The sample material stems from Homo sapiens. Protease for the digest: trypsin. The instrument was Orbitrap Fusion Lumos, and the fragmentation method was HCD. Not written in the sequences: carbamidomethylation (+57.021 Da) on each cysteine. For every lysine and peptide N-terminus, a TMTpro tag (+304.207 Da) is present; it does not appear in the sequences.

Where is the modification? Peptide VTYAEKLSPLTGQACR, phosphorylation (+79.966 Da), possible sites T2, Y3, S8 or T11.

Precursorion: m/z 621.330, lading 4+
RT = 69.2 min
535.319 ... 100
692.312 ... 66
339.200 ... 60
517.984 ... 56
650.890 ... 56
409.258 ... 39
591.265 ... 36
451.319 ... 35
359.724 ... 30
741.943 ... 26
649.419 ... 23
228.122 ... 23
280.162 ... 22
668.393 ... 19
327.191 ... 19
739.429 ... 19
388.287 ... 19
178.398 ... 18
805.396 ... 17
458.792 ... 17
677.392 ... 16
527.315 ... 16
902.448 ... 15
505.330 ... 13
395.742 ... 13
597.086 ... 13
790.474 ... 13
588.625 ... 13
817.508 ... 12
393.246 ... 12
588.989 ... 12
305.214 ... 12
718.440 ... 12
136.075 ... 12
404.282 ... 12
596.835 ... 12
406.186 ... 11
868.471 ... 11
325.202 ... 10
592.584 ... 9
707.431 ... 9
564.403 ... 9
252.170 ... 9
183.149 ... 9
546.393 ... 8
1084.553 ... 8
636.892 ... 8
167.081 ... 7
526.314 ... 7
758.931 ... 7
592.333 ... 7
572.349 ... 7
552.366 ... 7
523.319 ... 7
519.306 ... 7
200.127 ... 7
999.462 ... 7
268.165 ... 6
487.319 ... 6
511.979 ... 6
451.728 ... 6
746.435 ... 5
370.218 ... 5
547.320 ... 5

Supporting ion data: y6 at 692.312, y7 at 805.396 and y8 at 902.448. Fit: S8, not T11. Ion(s) b6(2+) at 650.890, b3 at 668.393 and b4 at 739.429: match for S8, no match for Y3. Ion evidence (b6(2+) at 650.890, b3 at 668.393 and b4 at 739.429) fits S8, not T2. So it is S8: VTYAEKLS(ph)PLTGQACR.

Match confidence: 99%
Marked peaks:
ion	m/z
y6	692.31
b6(2+)	650.89
y5	591.27
b8-H3PO4(2+)	741.94
b3	668.39
b4	739.43
y7	805.40
y8	902.45
b2	505.33
prec-H3PO4(4+) isotope	597.09
b9-H3PO4(2+)	790.47
tag ion	305.21
imm Y	136.08
b1	404.28
prec-H3PO4(4+)	596.84
y3	406.19
b5	868.47
b7(2+)	707.43
y10-H3PO4	1084.55
y11-H3PO4(2+)	758.93
b2-H2O	487.32
y8(2+)	451.73